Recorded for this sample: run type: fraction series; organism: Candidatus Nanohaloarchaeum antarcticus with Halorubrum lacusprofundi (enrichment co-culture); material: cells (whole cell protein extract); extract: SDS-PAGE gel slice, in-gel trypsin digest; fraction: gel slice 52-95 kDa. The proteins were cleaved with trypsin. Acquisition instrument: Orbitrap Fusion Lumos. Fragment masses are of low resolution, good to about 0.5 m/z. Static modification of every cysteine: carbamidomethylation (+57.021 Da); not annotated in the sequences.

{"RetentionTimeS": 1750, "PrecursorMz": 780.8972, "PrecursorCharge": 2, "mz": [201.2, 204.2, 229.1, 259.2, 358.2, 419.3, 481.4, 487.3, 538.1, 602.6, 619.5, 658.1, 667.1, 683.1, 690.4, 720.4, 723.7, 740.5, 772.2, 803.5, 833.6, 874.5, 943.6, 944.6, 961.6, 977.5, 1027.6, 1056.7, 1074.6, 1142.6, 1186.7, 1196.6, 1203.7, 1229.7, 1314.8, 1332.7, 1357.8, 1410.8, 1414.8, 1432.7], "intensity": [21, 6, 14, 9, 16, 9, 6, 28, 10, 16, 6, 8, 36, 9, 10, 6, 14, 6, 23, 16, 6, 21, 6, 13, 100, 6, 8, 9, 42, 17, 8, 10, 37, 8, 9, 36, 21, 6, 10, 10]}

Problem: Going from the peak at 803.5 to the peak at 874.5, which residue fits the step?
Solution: The gap amounts to 71.0; the matching residue is alanine (A) at residue mass 71.0.

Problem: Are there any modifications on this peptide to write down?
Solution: No.

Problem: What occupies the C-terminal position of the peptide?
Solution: K = lysine.

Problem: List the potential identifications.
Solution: DIEEISALRDSQGK
Confidence in the match: 99%

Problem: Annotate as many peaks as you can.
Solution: a2 (201.2) | y2 (204.2) | b2 (229.1) | b3 (358.2) | y4 (419.3) | y9^2 (481.4) | b4 (487.3) | y10^2 (538.1) | y11^2 (602.6) | y12-18^2 (658.1) | y12^2 (667.1) | y6 (690.4) | y13^2 (723.7) | b7-18 (740.5) | p-18^2 (772.2) | y7 (803.5) | y8 (874.5) | y9-18 (943.6) | y9-17 (944.6) | y9 (961.6) | b9 (1027.6) | y10-18 (1056.7) | y10 (1074.6) | b10 (1142.6) | y11-17 (1186.7) | y11 (1203.7) | b11 (1229.7) | y12-18 (1314.8) | y12 (1332.7) | b12 (1357.8) | b13 (1414.8)